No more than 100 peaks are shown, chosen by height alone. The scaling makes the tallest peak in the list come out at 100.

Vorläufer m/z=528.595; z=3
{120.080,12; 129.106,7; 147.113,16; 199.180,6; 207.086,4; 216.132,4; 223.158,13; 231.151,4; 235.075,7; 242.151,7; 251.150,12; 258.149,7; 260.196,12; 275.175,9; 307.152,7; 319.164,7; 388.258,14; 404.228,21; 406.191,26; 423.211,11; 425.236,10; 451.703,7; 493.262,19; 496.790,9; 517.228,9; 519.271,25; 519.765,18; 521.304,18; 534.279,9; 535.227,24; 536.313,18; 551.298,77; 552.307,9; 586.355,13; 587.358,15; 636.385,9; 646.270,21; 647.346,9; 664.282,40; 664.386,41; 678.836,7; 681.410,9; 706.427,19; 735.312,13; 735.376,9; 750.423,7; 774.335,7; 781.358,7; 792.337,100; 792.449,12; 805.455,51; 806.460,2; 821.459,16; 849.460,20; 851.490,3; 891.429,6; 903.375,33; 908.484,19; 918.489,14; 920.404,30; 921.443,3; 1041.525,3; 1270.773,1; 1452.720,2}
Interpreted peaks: 147.113 [y1 +K], 319.164 [y3 +GD], 406.191 [y4 +S], 535.227 [y5 +E], 664.282 [y6 +E], 735.312 [y7 +A], 792.337 [y8 +G], 920.404 [y9 +Q], 404.228 [b3 +KFQ], 551.298 [b4 +F], 664.386 [b5 +I], 792.449 [b6 +Q], 849.460 [b7 +G], 425.236 [b7++], 517.228 [y5-H2O], 646.270 [y6-H2O], 774.335 [y8-H2O], 903.375 [y9-NH3], 451.703 [y9-H2O++], 534.279 [b4-NH3], 647.346 [b5-NH3], 636.385 [a5], 242.151 [int(IQ)], 120.080 [immonium F], 552.307 [b4 isotope]
Proposed sequence: KFQFIQGAEESGDK [very high]
Mods: none
Molecular formula: C70H106N18O24
Monoisotopic mass: 1582.7627 Da
Cleavages seen: 10 of 13
Observed mass: 1582.763 Da
Residues whose order the peaks leave open: K1-Q3, G12-D13

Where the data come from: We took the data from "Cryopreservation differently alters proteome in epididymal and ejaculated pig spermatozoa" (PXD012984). The sample analysed here came from Sus scrofa domesticus. Recorded for this sample: material: spermatozoa. Digestion protease: trypsin. The instrument used was TripleTOF 5600.